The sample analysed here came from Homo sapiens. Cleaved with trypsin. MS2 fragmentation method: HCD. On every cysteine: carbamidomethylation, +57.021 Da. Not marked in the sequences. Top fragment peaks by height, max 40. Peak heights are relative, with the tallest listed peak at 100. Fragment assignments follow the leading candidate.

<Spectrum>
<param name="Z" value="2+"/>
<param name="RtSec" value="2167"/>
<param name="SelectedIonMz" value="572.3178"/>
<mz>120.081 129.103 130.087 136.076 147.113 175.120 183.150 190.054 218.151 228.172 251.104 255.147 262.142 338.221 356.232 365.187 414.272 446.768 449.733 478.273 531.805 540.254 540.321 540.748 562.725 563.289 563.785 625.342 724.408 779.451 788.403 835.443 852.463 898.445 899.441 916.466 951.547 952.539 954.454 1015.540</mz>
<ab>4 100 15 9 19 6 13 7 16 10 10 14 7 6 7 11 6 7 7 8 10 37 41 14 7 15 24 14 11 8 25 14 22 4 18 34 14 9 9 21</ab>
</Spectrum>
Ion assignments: 129.103: y1-H2O+, 540.321: precursor-CH4SO++, 916.466: y7+, 788.403: y6+, 852.463: y7-CH4SO+, 1015.540: y8+, 147.113: y1+, 899.441: y7-NH3+, 218.151: y2+, 130.087: y1-NH3+, 625.342: y5+, 365.187: y3+, 724.408: y6-CH4SO+, 228.172: b2+, 136.076: immonium Y, 478.273: y4+, 779.451: b6+, 356.232: b3+, 414.272: y4-CH4SO+, 338.221: b3-H2O+, 120.081: immonium F
Proposed peptides:
1) KVQYFLM(ox)AK, probability 99%
Formula: C54H86N12O13S; Theoretical neutral mass: 1142.6158 Da; Error: +4.6 ppm; Intensity explained: 64%; Protein's organism: Homo sapiens